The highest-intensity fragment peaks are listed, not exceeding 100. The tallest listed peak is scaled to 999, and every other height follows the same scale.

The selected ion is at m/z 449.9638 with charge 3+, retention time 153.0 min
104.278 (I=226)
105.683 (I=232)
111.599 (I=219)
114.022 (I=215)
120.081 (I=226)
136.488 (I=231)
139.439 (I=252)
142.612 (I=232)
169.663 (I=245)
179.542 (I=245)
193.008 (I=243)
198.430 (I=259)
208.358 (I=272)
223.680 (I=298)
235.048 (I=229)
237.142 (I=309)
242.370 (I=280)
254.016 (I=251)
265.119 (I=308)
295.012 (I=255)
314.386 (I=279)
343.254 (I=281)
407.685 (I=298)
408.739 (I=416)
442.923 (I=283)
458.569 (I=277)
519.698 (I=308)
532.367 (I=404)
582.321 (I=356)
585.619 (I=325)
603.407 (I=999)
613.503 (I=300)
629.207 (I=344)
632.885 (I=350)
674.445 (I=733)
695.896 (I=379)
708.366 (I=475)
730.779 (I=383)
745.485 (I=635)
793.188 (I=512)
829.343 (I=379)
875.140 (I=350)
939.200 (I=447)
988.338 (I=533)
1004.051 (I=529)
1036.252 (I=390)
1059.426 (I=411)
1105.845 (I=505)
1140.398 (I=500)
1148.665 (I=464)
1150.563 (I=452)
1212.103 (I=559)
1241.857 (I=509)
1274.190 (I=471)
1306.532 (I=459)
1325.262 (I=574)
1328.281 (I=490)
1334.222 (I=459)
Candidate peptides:
  (tmt)-LLFAAAGVK(tmt) - good
Precursor mass error: +0.3 ppm
Bonds covered: 5 of 8
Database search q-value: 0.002
Measured neutral mass: 1346.870 Da
Peak identities: 603.407 = b3; 674.445 = b4; 745.485 = b5; 532.367 = y3; 343.254 = b1; 120.081 = immonium F

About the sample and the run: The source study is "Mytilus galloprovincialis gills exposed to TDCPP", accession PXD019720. Organism(s): Mytilus galloprovincialis. Conditions of this sample: run type: fraction series; material: gills; mixed conditions: control, solvent control (acetone) and TDCPP 10 µg/L at 7 and 28 days; extract: high pH reversed-phase peptide fraction; fraction: fraction 8. enzyme=trypsin. Spectrometer: LTQ Orbitrap Elite.